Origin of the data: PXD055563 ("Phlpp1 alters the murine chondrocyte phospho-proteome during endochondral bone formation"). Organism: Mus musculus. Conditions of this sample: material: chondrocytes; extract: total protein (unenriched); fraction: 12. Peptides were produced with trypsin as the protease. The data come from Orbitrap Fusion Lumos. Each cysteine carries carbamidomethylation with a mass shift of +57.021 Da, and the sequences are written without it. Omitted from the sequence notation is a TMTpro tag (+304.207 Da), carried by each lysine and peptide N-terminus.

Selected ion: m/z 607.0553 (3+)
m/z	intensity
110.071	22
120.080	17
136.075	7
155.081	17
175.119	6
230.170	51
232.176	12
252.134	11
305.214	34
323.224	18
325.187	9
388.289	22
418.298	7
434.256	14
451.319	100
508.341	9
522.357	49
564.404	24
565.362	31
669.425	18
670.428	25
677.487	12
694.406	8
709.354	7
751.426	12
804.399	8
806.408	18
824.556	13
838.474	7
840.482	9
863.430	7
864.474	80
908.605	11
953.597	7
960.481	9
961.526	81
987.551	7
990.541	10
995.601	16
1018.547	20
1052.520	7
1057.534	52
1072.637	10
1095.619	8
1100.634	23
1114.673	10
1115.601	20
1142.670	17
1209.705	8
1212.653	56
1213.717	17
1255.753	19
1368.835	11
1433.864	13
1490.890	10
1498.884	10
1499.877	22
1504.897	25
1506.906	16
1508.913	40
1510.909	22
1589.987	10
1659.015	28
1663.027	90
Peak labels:
mz,ion
451.319,y1
305.214,tag ion
564.404,y2
1255.753,b5
1142.670,b4
120.080,F immonium
995.601,b3
434.256,b1
824.556,y4
677.487,y3
1368.835,b6
1114.673,a4
953.597,y5
Putative peptide: EKEFLLK (99%)
Molecular formula: C67[13C]21H146N12[15N]6O21
Monoisotopic mass: 1818.1437 Da
Intensity explained: 21%
Taxon: Mus musculus
Precursor neutral mass: 1818.144 Da
Residues the ladder does not order: none